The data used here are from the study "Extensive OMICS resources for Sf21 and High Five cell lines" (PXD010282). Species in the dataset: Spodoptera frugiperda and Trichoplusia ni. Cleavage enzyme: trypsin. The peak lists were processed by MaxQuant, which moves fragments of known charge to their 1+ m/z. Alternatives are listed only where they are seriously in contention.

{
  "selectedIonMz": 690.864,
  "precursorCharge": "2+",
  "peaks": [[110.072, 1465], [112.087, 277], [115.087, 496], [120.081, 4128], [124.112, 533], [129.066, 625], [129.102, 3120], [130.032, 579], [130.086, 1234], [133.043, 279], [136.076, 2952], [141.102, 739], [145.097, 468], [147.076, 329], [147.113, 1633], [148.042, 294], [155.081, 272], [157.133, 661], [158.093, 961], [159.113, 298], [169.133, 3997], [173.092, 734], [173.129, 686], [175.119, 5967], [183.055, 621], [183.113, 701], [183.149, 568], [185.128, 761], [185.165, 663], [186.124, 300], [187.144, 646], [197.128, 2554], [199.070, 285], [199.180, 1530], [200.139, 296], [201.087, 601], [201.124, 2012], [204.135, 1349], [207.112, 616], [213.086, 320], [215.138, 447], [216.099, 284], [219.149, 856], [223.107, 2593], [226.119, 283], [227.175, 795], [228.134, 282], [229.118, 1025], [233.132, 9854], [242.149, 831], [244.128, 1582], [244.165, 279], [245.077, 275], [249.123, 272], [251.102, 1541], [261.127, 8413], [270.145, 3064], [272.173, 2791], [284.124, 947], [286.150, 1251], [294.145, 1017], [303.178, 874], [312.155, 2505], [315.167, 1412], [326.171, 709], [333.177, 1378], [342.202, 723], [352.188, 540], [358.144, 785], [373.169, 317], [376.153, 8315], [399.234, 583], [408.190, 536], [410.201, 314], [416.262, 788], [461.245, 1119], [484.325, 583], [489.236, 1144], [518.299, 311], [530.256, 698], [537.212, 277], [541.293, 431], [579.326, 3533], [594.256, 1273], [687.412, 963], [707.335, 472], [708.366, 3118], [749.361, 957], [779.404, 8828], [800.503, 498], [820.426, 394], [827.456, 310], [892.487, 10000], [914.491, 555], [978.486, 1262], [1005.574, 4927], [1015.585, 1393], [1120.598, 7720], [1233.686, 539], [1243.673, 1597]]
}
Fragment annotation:
mz,ion
175.12,y1
303.18,y2
416.26,y3
579.33,y4
708.37,y5
779.40,y6
892.49,y7
1005.57,y8
1120.60,y9
1233.69,y10
261.13,b2
376.15,b3
489.24,b4
158.09,y1-NH3
286.15,y2-NH3
399.23,y3-NH3
197.13,b2-CH4SO
312.16,b3-CH4SO
358.14,b3-H2O
233.13,a2
461.25,a4
157.13,int(LA-CO)
173.09,int(AE-CO)
185.13,int(LA)
199.18,int(IL-CO)
201.09,int(AE)
201.12,int(LD-CO)
227.18,int(IL)
229.12,int(LD)
242.15,int(LQ)
342.20,int(LDI)
112.09,imm R-NH3
136.08,imm Y
Rank 1: M(+15.99)LDILAEYLQR
How sure: 99%
Modified residues: oxidation on M1; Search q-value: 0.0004; Stretches of unproven order: none